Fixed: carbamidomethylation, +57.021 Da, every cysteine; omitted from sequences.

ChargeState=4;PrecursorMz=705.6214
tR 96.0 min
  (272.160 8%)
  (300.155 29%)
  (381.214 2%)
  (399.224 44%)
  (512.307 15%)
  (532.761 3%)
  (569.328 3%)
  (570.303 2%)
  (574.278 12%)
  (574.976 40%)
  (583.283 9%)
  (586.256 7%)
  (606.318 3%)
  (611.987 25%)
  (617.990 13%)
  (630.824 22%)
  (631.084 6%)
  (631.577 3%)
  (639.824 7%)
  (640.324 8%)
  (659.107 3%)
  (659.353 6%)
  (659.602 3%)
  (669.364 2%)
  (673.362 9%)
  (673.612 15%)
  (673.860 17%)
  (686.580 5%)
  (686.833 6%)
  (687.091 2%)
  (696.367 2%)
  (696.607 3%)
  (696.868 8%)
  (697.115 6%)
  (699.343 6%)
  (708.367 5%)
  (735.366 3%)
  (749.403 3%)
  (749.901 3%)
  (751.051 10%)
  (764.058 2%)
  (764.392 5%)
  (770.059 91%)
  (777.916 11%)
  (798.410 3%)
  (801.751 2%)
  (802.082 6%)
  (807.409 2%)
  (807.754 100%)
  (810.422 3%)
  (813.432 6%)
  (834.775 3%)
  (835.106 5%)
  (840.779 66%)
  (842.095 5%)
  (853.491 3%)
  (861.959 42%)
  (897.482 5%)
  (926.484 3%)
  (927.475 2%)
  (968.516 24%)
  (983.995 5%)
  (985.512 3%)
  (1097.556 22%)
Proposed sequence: (+42.01)-SGLVLGQRDEPAGHRLSQEEILGSTK [90%]
Mods: acetylation on the N-terminus
Elemental formula: C119H199N37O42
Calculated mass: 2818.4573 Da
Precursor error: -0.3 ppm
Matched intensity: 76%
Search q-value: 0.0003
Source protein: Kinesin light chain 4 (Klc4, Q9DBS5)
Peaks accounted for:
  (272.160 8%) = a3
  (300.155 29%) = b3
  (381.214 2%) = b4-H2O
  (399.224 44%) = b4
  (512.307 15%) = b5
  (532.761 3%) = ?
  (569.328 3%) = b6
  (570.303 2%) = ?
  (574.278 12%) = ?
  (574.976 40%) = y16+++
  (583.283 9%) = ?
  (586.256 7%) = ?
  (606.318 3%) = ?
  (611.987 25%) = ?
  (617.990 13%) = y17+++
  (630.824 22%) = ?
  (631.084 6%) = ?
  (631.577 3%) = ?
  (639.824 7%) = ?
  (640.324 8%) = ?
  (659.107 3%) = y24++++
  (659.353 6%) = y24++++ M+1
  (659.602 3%) = y24++++ M+2
  (669.364 2%) = ?
  (673.362 9%) = y25++++
  (673.612 15%) = y25++++ M+1
  (673.860 17%) = y25++++ M+2
  (686.580 5%) = ?
  (686.833 6%) = ?
  (687.091 2%) = ?
  (696.367 2%) = ?
  (696.607 3%) = ?
  (696.868 8%) = ?
  (697.115 6%) = ?
  (699.343 6%) = ?
  (708.367 5%) = y19+++
  (735.366 3%) = ?
  (749.403 3%) = y13++
  (749.901 3%) = y13++ M+1
  (751.051 10%) = y20+++
  (764.058 2%) = ?
  (764.392 5%) = ?
  (770.059 91%) = y21+++
  (777.916 11%) = y14++
  (798.410 3%) = ?
  (801.751 2%) = ?
  (802.082 6%) = ?
  (807.409 2%) = ?
  (807.754 100%) = y22+++
  (810.422 3%) = ?
  (813.432 6%) = y15++
  (834.775 3%) = ?
  (835.106 5%) = ?
  (840.779 66%) = y23+++
  (842.095 5%) = ?
  (853.491 3%) = b8
  (861.959 42%) = y16++
  (897.482 5%) = y25+++
  (926.484 3%) = y17++
  (927.475 2%) = ?
  (968.516 24%) = b9
  (983.995 5%) = y18++
  (985.512 3%) = ?
  (1097.556 22%) = b10

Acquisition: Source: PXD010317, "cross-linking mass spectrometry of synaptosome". The analysed material came from Mus musculus. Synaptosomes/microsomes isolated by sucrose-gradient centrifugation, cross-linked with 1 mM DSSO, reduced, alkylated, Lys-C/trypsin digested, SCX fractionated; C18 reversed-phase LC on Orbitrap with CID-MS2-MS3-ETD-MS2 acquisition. Recorded for this sample: run type: fraction series; strain: C57BL/6; material: hippocampus; extract: synaptosome fraction; treatment: DSSO cross-linking; fraction: SCX fraction 17. The protease used was trypsin. The instrument was LTQ Orbitrap Elite, and the fragmentation method was CID.